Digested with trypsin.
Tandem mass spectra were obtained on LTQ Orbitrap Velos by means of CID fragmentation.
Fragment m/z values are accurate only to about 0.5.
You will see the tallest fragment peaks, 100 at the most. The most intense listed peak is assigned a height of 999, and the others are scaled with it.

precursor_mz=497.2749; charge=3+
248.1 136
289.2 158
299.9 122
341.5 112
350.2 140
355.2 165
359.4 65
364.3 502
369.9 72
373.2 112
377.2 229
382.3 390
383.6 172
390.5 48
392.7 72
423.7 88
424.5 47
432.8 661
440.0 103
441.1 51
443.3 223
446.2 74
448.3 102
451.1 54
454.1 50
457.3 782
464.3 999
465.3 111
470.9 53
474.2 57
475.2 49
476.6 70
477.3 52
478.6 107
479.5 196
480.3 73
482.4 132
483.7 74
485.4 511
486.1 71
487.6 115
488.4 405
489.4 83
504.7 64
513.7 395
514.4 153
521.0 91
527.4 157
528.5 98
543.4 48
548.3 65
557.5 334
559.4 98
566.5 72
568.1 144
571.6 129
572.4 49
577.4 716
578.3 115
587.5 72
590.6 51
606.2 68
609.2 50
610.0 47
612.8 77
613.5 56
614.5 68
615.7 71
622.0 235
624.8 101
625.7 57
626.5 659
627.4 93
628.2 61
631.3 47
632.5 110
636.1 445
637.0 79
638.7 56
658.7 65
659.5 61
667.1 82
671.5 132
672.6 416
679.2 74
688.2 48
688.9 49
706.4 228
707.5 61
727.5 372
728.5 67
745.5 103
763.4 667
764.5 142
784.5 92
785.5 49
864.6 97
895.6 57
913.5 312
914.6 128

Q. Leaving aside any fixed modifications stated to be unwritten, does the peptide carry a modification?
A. Negative.

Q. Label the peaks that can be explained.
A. y_2 248.1, y_3 377.2, y_4 464.3, y_5 577.4, y_5++ 289.2, y_6 706.4, y_7 763.4, y_7++ 382.3, y_8 864.6, y_8++ 432.8, y_9++ 482.4, b_5 527.4, b_6 626.5, b_7 727.5, b_7++ 364.3, b_8 784.5, b_8++ 392.7, b_9 913.5, b_9++ 457.3, b_10++ 513.7, b_11++ 557.5, b_12++ 622.0, b_13++ 672.6, y_4-H2O 446.2, b_9-H2O++ 448.3, b_3 or b_7-H2O++ 355.2, y_5-H2O or y_11-H2O++ 559.4, y_4 13C 465.3, y_5 13C 578.3, b_6 13C 627.4, y_6 13C 707.5, b_7 13C 728.5, y_7 13C 764.5, b_8 13C 785.5, b_9 13C 914.6

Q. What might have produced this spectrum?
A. KILGDVTGEISETK
Confidence: 0.99
Alternatives: none

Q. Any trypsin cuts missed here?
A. The enzyme failed to cut after K1, giving a count of 1.

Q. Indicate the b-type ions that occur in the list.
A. b5, b6, b7, b8, b9, b10, b11, b12 and b13.